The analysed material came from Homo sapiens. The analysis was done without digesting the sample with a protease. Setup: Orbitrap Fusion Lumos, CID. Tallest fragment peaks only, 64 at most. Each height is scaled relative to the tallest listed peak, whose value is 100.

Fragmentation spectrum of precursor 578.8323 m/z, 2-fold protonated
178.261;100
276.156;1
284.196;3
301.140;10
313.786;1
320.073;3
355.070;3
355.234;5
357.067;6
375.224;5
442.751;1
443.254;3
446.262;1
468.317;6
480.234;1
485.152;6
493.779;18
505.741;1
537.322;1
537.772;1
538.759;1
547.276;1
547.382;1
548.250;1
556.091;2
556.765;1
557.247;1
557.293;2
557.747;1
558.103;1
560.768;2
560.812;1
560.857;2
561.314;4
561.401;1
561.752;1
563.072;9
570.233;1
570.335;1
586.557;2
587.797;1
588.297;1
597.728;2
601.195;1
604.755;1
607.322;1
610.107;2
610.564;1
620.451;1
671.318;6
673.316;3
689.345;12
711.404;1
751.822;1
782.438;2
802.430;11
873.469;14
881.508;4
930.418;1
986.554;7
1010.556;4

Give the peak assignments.
276.16 = y2, 284.20 = b3, 355.23 = b4, 375.22 = y3, 446.26 = y4, 468.32 = b5, 493.78 = y9²⁺, 557.29 = y5-H2O, 689.35 = y6, 711.40 = b7, 782.44 = b8, 802.43 = y7, 873.47 = y8, 881.51 = b9, 986.55 = y9, 1010.56 = b10

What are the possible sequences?
#1 AVIAINEAVEK: almost certain

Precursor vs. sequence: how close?
m/z (calc) = 578.8322; error = +0.1 ppm.